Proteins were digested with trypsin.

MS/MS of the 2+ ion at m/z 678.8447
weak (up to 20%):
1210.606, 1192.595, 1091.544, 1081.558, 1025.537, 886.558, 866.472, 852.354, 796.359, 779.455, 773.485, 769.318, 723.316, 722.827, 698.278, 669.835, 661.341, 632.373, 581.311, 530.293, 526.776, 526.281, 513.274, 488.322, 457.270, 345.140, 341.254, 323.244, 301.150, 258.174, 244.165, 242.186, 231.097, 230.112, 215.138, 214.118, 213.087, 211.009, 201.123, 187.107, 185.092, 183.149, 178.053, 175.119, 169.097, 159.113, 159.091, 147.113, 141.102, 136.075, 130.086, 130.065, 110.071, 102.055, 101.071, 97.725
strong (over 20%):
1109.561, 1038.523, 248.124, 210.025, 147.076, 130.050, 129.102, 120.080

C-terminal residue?
Glutamine (Q).

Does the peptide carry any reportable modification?
The answer is no.

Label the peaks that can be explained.
147.08 = y1 | 248.12 = y2 | 242.19 = b2 | 341.25 = b3 | 488.32 = b4 | 632.37 = b6 | 866.47 = b8 | 1038.52 = b10 | 1109.56 = b11 | 1210.61 = b12 | 130.05 = y1-NH3 | 230.11 = y2-H2O | 231.10 = y2-NH3 | 301.15 = y3-H2O | 323.24 = b3-H2O | 1091.54 = b11-H2O | 1192.60 = b12-H2O | 1081.56 = a11 | 669.84 = parent-H2O²⁺ | 345.14 = int. GDAT | 101.07 = Q immonium | 120.08 = F immonium

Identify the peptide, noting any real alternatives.
KLVFGSFSGDATQ - near certain, 99%